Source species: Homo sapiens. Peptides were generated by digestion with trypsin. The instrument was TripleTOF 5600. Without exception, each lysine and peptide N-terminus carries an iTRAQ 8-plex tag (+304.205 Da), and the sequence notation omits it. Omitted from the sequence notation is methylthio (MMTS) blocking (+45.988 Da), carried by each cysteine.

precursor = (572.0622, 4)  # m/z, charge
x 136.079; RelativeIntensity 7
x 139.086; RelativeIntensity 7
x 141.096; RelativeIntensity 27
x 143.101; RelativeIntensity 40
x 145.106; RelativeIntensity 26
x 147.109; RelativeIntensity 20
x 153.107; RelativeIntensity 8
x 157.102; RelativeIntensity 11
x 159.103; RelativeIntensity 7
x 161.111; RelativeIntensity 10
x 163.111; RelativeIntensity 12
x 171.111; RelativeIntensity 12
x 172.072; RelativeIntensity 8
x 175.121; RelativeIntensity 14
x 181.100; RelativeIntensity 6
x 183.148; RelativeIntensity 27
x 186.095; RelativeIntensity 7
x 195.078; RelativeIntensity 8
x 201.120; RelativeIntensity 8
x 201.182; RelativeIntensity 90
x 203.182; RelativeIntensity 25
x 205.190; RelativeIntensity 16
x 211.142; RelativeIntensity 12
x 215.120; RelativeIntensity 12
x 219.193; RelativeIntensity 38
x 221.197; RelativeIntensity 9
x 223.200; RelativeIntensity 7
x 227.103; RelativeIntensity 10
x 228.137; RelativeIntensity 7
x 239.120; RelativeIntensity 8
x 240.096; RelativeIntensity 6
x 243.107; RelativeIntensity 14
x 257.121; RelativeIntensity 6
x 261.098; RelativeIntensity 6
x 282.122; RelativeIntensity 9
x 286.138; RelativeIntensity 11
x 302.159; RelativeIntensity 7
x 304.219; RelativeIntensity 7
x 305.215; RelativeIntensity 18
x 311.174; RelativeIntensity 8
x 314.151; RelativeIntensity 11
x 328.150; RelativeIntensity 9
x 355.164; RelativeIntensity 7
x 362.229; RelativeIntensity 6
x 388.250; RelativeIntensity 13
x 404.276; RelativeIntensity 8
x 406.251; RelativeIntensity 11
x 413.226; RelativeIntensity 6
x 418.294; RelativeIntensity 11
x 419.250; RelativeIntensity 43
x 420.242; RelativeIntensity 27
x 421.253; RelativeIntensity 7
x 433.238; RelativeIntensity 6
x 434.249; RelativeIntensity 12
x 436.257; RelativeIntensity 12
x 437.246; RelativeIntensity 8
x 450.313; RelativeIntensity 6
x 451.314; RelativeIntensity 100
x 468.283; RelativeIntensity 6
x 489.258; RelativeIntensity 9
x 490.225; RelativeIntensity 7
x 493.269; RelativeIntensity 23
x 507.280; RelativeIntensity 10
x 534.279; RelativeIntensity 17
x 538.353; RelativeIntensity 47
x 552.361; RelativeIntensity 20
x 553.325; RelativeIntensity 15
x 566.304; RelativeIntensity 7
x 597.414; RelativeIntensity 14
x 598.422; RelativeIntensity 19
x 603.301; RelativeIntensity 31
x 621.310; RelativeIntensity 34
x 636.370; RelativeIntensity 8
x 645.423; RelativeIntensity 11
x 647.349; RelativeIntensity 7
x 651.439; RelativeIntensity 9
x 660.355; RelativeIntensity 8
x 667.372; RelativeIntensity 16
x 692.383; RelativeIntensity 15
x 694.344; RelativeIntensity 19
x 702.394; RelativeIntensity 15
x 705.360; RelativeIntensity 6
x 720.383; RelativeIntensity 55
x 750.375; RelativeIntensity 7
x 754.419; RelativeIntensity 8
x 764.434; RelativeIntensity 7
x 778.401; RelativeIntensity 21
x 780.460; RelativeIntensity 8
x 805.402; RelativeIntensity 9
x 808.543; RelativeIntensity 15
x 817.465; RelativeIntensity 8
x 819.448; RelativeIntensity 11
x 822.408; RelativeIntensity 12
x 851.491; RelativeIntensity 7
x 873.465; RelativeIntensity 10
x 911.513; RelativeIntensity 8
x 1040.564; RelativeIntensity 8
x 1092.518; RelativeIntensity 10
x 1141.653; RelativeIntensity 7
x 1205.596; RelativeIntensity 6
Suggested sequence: NDSVVAGGGAIEMELSK, 0.99
Elemental formula: C83[13C]14H165N25[15N]2O33S | Monoisotopic mass: 2284.2194 Da | Mass error: +0.1 ppm | Share of listed intensity explained: 28% | Neutral mass: 2284.220 Da | Stretches of unproven order: A6-I11, M13-E14
Peak annotations:
* 451.314 = y1
* 538.353 = y2
* 651.439 = y3
* 911.513 = y5
* 1040.564 = y6
* 419.250 = b1
* 534.279 = b2
* 621.310 = b3
* 720.383 = b4
* 819.448 = b5
* 603.301 = b3-H2O
* 873.465 = b6-NH3
* 692.383 = a4
* 172.072 = int(GGG)
* 243.107 = int(AGGG)